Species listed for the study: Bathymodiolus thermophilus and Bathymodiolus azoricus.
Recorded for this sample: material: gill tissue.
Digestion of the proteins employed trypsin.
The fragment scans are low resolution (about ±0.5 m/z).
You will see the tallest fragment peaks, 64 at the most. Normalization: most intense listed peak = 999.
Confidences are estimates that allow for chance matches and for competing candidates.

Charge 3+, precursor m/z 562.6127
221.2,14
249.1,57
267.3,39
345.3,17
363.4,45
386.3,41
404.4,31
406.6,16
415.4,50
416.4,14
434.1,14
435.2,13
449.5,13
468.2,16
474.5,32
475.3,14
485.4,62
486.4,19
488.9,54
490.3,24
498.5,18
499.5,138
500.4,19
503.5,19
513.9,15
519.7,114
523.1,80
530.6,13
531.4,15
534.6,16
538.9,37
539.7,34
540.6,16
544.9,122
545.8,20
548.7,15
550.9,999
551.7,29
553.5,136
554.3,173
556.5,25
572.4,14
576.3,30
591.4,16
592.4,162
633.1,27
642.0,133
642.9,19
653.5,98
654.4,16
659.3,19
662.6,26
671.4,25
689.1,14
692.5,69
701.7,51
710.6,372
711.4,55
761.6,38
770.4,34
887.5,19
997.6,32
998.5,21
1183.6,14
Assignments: y3 (363.4); y6 (692.5); y7^2 (415.4); y9 (997.6); y9^2 (499.5); y11^2 (592.4); y12^2 (642.0); y13^2 (710.6); y14^3 (519.7); b2 (267.3); b3 (404.4); b12^2 (662.6); y9-H2O^2 (490.3); y12-H2O^2 (633.1); b2-H2O (249.1); b3-H2O (386.3); b4-H2O (485.4); b6-H2O (671.4); b9-H2O^2 (488.9); b12-H2O^2 (653.5); b14-H2O^2 (761.6); b4-H2O isotope (486.4); y9 isotope (998.5)
Matches:
#1 EHHVSVPAHTIDSEK | confident, 99%
Modified residues: none
Molecular formula: C72H112N22O25
Theoretical neutral mass: 1684.8169 Da
Explained intensity: 43%